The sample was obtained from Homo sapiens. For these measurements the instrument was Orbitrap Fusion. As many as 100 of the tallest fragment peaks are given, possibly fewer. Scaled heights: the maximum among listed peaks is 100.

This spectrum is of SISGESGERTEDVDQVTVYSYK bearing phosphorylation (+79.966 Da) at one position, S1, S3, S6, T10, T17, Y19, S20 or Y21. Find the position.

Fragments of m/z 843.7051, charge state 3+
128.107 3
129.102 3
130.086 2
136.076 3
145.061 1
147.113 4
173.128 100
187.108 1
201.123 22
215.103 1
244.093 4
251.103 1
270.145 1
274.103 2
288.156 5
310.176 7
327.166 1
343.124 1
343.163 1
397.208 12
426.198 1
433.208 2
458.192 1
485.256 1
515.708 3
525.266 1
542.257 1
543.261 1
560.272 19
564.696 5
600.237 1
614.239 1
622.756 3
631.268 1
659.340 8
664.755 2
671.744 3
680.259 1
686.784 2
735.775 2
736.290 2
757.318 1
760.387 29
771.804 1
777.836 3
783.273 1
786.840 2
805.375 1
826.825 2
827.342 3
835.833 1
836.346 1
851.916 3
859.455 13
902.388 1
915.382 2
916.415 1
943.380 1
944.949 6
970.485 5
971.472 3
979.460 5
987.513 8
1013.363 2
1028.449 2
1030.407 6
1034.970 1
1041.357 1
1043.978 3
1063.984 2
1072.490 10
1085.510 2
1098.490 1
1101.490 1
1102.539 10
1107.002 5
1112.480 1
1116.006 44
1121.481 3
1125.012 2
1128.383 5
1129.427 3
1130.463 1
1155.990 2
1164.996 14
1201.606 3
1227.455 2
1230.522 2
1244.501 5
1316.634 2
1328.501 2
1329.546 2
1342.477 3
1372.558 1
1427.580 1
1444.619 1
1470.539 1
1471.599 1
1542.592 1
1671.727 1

With the modification on S6 there is a fit to b3+ at 288.156, y17++ at 1028.449 and y19++ at 1121.481; with it on S3 there is not. Evidence: y14++ at 851.916 and y16++ at 944.949. Fits S6. Does not fit T10. S6 accounts for b2+ at 201.123, b3+ at 288.156 and y20++ at 1164.996, which S1 cannot do. The site is S6, and the peptide is written SISGES[Phospho]GERTEDVDQVTVYSYK.

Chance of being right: 0.99
Assigned peaks: y1+ +K 147.11, y2+ +Y 310.18, y3+ +S 397.21, y4+ +Y 560.27, y5+ +V 659.34, y6+ +T 760.39, y7+ +V 859.46, y8+ +Q 987.51, y9+ +D 1102.54, y10+ +V 1201.61, y11+ +D 1316.63, y14++ +RTE 851.92, y16++ +GE 944.95, y17++ +S[Phospho] 1028.45, y19++ +GE 1121.48, y20++ +S 1165.00, b2+ +SI 201.12, b3+ +S 288.16, b12+ 1328.50, b12++ 664.76, b13+ +V 1427.58, b14+ +D 1542.59, b14++ 771.80, b15++ +Q 835.83, y1-H2O+ 129.10, y1-NH3+ 130.09, y4-H2O+ 542.26, y8-NH3+ 970.49, y8-H2O++ 485.26, y9-NH3+ 1085.51, y17-H3PO4++ 979.46, y18-H3PO4++ 1043.98, y19-H3PO4++ 1072.49, y19-H2O++ 1112.48, y20-H3PO4++ 1116.01, y20-H2O++ 1155.99, b3-H2O+ 270.15, b4-H2O+ 327.17, b12-H3PO4+ 1230.52, b14-H3PO4+ 1444.62, b15-H3PO4++ 786.84, b15-H2O++ 826.83, a2+ 173.13, int SG 145.06, int DV-CO 187.11, int DV 215.10, int DQ 244.09, int YS 251.10, int SGE 274.10, int VDQ 343.16, int DVDQ 458.19, immonium Y 136.08, b15++ M+1 836.35, y8-NH3+ M+1 971.47